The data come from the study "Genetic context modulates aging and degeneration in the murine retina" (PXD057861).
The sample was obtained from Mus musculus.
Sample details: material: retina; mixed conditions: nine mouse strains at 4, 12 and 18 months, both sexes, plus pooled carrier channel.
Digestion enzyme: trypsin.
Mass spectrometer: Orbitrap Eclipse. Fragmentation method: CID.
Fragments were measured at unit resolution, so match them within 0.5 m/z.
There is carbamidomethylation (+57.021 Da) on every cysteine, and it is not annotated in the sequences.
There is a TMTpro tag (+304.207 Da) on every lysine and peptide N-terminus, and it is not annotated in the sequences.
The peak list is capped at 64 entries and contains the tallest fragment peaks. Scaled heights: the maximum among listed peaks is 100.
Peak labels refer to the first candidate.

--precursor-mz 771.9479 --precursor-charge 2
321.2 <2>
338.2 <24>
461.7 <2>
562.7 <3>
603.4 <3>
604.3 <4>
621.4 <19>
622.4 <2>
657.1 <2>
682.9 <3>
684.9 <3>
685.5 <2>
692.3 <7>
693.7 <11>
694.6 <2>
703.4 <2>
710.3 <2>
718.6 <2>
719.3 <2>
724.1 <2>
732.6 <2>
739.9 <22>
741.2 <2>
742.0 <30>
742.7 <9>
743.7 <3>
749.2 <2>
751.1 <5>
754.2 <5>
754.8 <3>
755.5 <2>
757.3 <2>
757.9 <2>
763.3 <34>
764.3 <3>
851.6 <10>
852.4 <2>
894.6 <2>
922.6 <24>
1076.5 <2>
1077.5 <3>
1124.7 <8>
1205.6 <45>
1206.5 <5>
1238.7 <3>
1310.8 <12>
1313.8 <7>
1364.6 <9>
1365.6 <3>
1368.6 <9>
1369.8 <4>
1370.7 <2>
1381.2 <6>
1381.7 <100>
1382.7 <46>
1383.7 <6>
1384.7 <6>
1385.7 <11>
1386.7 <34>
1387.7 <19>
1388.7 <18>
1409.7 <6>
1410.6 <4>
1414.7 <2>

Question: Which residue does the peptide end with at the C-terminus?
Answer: Arginine, written R.

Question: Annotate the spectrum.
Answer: y2 at 338.2, y5-NH3 at 604.3, y5 at 621.4, y5 iso1 at 622.4, b7^2 at 684.9, y6 at 692.3, parent-H2O^2 at 763.3, b2 at 851.6, b2 iso1 at 852.4, a3 at 894.6, b3 at 922.6, b5 at 1076.5, y7 at 1124.7, b6 at 1205.6, b6 iso1 at 1206.5, b7 at 1368.6, b7 iso1 at 1369.8

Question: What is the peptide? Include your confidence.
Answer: NKAPGEYR - 99%